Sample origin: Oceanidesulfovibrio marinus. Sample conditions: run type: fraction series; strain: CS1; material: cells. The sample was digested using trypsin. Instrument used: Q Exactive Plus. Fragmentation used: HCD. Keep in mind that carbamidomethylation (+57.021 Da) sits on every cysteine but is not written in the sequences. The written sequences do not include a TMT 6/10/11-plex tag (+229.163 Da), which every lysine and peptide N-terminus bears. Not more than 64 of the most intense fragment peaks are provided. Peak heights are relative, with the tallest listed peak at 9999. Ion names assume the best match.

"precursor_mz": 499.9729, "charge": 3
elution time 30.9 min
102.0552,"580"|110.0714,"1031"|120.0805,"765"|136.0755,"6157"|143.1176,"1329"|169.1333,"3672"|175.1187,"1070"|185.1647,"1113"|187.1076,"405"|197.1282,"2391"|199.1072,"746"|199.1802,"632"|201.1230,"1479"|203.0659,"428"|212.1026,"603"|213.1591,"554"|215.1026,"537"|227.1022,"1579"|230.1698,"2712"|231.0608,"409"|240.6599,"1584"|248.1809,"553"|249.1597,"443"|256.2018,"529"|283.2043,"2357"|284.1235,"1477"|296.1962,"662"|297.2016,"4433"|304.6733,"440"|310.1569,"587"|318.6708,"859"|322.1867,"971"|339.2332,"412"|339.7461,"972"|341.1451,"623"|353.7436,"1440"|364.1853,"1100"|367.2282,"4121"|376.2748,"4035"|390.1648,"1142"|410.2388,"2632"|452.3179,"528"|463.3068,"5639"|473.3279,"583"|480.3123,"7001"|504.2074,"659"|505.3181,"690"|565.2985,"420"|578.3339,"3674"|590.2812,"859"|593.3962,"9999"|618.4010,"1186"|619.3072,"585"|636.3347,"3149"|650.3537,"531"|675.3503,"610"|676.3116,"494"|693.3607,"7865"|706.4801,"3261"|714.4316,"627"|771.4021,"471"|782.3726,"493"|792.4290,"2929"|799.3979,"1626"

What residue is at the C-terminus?
Lysine, i.e. K.

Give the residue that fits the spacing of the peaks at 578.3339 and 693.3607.
Gap: 115.0268 | Match: aspartate (D) | Residue mass: 115.0269

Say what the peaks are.
376.2748 is y1 +K, 463.3068 is y2 +S, 578.3339 is y3 +D, 693.3607 is y4 +D, 792.4290 is y5 +V, 367.2282 is b1 +H, 480.3123 is b2 +I, 240.6599 is b2++, 593.3962 is b3 +L, 297.2016 is b3++, 706.4801 is b4 +I, 353.7436 is b4++, 675.3503 is y4-H2O, 339.2332 is a1, 452.3179 is a2, 185.1647 is internal IV-CO, 187.1076 is internal VD-CO, 203.0659 is internal DS, 213.1591 is internal IV, 215.1026 is internal VD, 231.0608 is internal DD, 110.0714 is Imm-H, 230.1698 is cleaved tag

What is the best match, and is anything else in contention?
HILIVDDSK
Certainty: very strong, 99%

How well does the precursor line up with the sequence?
theoretical_mz=499.9729; error=0.0 ppm.